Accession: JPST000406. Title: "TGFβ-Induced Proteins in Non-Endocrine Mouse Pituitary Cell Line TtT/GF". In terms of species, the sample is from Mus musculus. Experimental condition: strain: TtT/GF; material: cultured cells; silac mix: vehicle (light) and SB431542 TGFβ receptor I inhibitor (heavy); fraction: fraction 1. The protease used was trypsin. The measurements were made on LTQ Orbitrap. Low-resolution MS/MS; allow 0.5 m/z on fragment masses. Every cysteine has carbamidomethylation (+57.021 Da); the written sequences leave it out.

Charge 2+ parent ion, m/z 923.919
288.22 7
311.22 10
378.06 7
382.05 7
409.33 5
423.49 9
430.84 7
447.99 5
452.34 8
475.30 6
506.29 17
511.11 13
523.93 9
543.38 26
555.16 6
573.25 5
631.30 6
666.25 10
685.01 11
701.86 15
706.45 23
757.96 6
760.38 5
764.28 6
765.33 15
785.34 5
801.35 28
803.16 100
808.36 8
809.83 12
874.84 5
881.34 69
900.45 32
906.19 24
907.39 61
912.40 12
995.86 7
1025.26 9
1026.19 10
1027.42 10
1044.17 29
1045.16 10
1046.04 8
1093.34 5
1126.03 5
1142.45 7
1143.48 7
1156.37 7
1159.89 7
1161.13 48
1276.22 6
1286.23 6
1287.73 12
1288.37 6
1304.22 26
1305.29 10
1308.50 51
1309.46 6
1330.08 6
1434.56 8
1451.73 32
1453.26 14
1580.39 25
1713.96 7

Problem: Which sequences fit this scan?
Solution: IDFYFDENPYFENK[Label:13C(6)]
Estimated confidence: secure, 99%
Close rivals: n/a

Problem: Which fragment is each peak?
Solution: 378.06 [y3-H2O] | 511.11 [a4] | 523.93 [y8 2+] | 543.38 [y4] | 706.45 [y5] | 785.34 [y6-H2O] | 801.35 [b6] | 803.16 [y6] | 809.83 [y12 2+] | 912.40 [b7-H2O] | 1026.19 [b8-H2O] | 1044.17 [b8] | 1045.16 [b8 iso1] | 1143.48 [y9-H2O] | 1161.13 [y9] | 1286.23 [b10-H2O] | 1304.22 [b10] | 1305.29 [b10 iso1] | 1308.50 [y10] | 1309.46 [y10 iso1] | 1434.56 [b11-NH3] | 1451.73 [b11] | 1580.39 [b12]

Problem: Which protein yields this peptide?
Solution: Protein SET (Set, Q9EQU5), residues 136 to 149; it is shared, with other genes numbering 1.